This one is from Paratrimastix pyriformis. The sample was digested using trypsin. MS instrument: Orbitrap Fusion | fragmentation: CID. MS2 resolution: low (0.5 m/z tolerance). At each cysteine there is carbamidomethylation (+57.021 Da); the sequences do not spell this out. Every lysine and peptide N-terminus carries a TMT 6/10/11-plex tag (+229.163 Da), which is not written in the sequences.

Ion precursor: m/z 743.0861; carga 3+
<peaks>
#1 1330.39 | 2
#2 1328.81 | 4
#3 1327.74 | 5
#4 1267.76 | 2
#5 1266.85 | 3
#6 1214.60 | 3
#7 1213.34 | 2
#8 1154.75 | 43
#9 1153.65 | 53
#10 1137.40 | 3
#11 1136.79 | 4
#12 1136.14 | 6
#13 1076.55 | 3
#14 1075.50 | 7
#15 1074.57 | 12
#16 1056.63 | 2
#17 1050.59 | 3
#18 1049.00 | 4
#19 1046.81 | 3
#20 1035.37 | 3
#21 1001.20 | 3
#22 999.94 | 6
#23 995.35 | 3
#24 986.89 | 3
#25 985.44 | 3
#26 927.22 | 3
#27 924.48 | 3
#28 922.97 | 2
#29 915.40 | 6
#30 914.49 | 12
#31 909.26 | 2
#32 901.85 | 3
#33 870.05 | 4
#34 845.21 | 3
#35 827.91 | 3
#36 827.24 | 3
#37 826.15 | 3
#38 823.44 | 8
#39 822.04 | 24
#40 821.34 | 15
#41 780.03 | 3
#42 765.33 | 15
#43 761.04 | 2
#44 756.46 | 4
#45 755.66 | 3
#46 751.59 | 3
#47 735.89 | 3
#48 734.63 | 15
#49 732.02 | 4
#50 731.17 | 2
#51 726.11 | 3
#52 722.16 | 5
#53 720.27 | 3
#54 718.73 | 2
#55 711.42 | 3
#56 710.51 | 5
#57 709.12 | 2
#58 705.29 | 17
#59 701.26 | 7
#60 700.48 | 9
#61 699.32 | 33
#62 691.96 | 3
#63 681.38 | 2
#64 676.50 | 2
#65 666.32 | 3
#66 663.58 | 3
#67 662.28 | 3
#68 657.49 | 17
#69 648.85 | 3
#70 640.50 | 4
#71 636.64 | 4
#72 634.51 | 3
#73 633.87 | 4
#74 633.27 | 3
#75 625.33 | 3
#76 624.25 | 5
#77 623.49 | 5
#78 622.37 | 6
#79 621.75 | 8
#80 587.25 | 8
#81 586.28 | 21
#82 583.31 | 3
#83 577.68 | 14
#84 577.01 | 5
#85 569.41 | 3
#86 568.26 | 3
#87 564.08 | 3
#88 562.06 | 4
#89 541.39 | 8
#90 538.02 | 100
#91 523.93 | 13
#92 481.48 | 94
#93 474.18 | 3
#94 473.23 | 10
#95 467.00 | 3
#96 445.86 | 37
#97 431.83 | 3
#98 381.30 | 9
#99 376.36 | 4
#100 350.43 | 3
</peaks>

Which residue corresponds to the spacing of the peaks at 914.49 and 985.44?
The peaks are 70.95 apart, matching alanine (A) with residue mass 71.04.

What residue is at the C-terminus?
Arginine, R.

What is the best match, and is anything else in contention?
TPPVHEALPAASQLPLGGSR [near certain, 99%]

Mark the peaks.
381.30 = b5++ | 445.86 = b6++ | 481.48 = b7++ | 538.02 = b8++ | 577.68 = y12++ | 586.28 = y6 | 587.25 = y6 iso1 | 633.87 = y13++ | 657.49 = b11++ | 681.38 = y7-H2O | 699.32 = y7 | 700.48 = y7 iso1 | 765.33 = b13++ | 821.34 = b14++ | 914.49 = y9 | 915.40 = y9 iso1 | 985.44 = y10 | 1074.57 = b8 | 1075.50 = b8 iso1 | 1153.65 = y12 | 1154.75 = y12 iso1

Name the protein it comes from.
La-related protein 1 (PAPYR_2051, A0ABQ8UXJ6), residues 1295 to 1314.